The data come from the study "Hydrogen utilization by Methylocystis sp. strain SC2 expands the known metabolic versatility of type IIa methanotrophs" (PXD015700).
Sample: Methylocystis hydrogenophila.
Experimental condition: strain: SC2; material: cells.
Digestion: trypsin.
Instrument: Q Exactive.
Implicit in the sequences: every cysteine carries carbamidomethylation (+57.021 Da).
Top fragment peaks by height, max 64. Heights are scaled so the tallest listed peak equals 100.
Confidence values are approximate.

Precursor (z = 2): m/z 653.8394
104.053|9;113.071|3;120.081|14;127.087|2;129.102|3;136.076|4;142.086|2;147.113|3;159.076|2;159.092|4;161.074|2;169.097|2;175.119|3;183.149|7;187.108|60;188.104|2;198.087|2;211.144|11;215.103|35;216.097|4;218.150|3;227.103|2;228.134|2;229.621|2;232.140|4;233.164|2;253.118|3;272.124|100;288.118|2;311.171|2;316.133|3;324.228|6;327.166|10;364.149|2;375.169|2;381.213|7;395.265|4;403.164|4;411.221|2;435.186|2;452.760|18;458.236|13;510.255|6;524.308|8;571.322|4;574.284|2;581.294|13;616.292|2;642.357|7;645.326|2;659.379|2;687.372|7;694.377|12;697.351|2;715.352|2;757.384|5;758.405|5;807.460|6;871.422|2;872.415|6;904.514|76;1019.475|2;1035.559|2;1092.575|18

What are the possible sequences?
DVGMPLIAEYAK
Posterior probability: 0.99

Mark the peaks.
272.124 → b3
904.514 → y8
187.108 → a2
215.103 → b2
1092.575 → y10
452.760 → y8++
581.294 → y5
694.377 → y6
211.144 → internal-PL
104.053 → imm M
524.308 → internal-PLIAE
183.149 → internal-PL-CO
687.372 → internal-PLIAEY
381.213 → y3
324.228 → internal-PLI
807.460 → y7
510.255 → y4
136.076 → imm Y
403.164 → b4
395.265 → internal-PLIA
147.113 → y1
129.102 → y1-H2O
218.150 → y2
364.149 → internal-AEY
375.169 → a4
435.186 → internal-AEYA
645.326 → parent-NH3++
1035.559 → y9